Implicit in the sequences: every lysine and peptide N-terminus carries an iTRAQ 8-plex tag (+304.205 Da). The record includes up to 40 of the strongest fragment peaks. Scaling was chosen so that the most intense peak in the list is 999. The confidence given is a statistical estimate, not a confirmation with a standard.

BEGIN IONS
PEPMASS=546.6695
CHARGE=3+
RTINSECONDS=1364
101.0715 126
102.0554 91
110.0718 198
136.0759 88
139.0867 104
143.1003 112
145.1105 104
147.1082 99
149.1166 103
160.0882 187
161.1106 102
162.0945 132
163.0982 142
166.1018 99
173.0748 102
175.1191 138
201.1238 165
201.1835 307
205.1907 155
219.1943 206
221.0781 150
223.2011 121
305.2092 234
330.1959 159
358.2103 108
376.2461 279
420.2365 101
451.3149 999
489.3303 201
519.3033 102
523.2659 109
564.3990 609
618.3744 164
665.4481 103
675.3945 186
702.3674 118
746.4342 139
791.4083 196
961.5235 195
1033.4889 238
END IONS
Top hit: AIEGATNIIK
Posterior probability: 99%
Chemical formula: C59[13C]14H128N18[15N]2O21
Monoisotopic mass: 1636.9973 Da
Precursor error: -6.5 ppm
Backbone bonds with an ion: 8 of 9
Protein's organism: Acanthochromis polyacanthus
Peak identities: 102.0554 imm(E), 305.2092 whole tag, 376.2461 b1, 451.3149 y1, 489.3303 b2, 564.3990 y2, 618.3744 b3, 675.3945 b4, 746.4342 b5, 961.5235 b7

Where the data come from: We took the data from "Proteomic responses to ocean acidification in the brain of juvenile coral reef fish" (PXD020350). Taxon: Acanthochromis polyacanthus. Sample details: material: whole brain; time: juvenile, 5 weeks old; extract: protein, tryptic peptides, SCX fractionated; mixed channels: control and elevated CO2 (short-term, long-term, inter-generational) for sensitive and tolerant parental phenotypes. Proteins were digested with trypsin. Measurements were performed with Q Exactive HF as the instrument.